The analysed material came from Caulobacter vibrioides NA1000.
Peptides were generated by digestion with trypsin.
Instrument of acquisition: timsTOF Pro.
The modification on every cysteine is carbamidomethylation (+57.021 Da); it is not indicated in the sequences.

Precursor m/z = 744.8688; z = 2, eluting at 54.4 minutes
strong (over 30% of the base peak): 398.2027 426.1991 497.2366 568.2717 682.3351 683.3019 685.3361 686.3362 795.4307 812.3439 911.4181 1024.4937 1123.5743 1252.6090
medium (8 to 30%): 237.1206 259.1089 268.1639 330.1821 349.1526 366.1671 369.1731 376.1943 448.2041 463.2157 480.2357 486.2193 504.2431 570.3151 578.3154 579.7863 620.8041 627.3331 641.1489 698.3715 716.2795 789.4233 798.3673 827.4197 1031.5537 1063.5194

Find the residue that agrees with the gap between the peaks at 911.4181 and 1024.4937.
The two peaks differ by 113.0756; this matches leucine or isoleucine (L/I), residue mass 113.0841.

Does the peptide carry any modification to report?
The answer is no.

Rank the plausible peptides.
GGDPVAADEVLVEFA
Estimated confidence: 99%
Lower-ranked matches: nothing close

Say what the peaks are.
237.1206 (y2), 366.1671 (y3), 578.3154 (y5), 1063.5194 (y10), 426.1991 (b5), 497.2366 (b6), 568.2717 (b7), 683.3019 (b8), 812.3439 (b9), 911.4181 (b10), 1024.4937 (b11), 1123.5743 (b12), 1252.6090 (b13), 398.2027 (a5), 268.1639 (PVA internal)

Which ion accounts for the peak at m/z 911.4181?
The identity of the m/z 911.4181 peak is b10: the first 10 residues (GGDPVAADEV), charge 1+.